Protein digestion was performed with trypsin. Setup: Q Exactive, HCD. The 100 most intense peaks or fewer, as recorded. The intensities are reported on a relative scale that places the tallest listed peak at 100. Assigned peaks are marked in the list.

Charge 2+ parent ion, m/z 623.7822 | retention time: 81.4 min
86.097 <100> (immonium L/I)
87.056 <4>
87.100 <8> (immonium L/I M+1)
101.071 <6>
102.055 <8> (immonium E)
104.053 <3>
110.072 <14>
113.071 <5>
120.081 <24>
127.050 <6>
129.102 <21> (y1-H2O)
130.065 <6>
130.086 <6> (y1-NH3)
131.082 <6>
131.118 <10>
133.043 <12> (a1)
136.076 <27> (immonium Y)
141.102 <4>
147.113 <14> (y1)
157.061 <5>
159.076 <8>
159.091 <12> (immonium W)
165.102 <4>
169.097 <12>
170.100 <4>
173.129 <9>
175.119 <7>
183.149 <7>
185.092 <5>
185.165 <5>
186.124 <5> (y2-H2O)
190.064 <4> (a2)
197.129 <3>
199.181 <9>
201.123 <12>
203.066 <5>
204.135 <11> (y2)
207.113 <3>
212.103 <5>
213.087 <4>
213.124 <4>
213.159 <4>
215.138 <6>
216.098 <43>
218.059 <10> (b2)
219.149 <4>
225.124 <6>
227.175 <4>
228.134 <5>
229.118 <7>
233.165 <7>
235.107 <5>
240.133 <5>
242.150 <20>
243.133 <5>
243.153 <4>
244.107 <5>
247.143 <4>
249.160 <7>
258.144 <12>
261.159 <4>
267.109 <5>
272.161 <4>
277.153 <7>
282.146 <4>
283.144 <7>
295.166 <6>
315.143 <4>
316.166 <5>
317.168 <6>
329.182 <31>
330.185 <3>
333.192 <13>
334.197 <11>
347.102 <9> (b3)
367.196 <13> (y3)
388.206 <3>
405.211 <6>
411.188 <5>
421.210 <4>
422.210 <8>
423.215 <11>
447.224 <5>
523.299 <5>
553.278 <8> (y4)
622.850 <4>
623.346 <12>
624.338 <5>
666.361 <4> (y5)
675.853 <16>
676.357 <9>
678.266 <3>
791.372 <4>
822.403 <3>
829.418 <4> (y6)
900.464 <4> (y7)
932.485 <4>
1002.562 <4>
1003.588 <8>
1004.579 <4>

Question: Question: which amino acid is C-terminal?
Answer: Lysine, i.e. K.

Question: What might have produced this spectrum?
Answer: C(cam)GEAYLWYGK
P(correct): 0.99

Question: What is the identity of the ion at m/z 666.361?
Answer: What appears at m/z 666.361 is y5, namely the last 5 residues (LWYGK), charge 1+.

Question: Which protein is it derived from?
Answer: Nuclear autoantigenic sperm protein (NEMVEDRAFT_v1g245662, A7SJG6), residues 68 to 77.